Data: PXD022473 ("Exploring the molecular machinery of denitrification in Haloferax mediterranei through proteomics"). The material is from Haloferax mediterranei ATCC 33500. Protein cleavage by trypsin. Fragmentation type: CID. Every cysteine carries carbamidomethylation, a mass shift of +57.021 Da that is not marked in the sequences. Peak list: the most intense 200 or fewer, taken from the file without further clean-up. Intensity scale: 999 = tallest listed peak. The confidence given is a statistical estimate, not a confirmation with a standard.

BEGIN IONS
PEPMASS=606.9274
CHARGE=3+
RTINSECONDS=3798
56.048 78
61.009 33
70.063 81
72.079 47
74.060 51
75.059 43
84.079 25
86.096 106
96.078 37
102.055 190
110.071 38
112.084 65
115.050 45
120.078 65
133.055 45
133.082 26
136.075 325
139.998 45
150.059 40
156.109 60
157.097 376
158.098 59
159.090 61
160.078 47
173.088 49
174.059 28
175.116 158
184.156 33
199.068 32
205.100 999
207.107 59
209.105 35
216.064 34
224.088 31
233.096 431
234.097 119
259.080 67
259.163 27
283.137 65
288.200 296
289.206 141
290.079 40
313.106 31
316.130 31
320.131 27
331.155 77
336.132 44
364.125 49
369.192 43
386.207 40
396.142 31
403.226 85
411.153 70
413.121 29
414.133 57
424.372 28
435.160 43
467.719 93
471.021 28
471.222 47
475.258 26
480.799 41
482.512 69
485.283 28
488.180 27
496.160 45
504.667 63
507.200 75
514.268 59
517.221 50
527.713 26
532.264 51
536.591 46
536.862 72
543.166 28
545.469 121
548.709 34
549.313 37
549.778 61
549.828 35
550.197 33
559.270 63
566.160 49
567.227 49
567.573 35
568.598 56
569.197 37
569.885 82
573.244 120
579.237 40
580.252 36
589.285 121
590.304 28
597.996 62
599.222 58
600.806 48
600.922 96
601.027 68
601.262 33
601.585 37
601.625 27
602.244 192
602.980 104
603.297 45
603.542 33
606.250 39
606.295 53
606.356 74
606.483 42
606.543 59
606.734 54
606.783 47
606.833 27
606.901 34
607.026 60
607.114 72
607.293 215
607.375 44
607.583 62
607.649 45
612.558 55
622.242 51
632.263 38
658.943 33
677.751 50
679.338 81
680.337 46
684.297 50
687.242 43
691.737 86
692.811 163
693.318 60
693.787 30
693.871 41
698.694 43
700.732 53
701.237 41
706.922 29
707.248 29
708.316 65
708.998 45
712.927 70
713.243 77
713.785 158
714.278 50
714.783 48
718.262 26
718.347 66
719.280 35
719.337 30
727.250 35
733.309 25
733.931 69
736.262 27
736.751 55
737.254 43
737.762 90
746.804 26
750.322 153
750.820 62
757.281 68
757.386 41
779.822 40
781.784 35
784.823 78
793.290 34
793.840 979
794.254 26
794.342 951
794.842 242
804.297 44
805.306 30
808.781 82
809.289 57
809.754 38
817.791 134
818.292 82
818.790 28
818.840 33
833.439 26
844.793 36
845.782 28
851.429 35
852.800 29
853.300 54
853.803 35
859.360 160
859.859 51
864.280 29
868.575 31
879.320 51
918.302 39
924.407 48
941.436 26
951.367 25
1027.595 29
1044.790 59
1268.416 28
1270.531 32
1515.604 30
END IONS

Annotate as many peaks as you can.
ion	m/z
a(1)	74.060
imm L/I	86.096
imm E	102.055
y(1)	175.116
a(2)	205.100
b(2)	233.096
b(2) 13C	234.097
y(2)	288.200
b(3)	320.131
b(4)	435.160
y(7)^2	471.222
y(4)-H2O	514.268
y(4)	532.264
y(14)^3	573.244
parent-H2O^3	600.922
y(5)	679.338
y(5) 13C	680.337
y(11)-NH3^2	684.297
y(11)^2	692.811
y(11)^2 13C	693.318
y(12)^2	750.322
y(12)^2 13C	750.820
b(13)-H2O^2	757.281
y(13)-H2O^2	784.823
y(13)^2	793.840
y(13)^2 13C	794.342
y(13)^2 13C2	794.842
y(14)^2	859.360
y(14)^2 13C	859.859
y(7)-NH3	924.407
y(7)	941.436

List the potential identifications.
TMSDGDDRFDFDELR (confidence 0.99)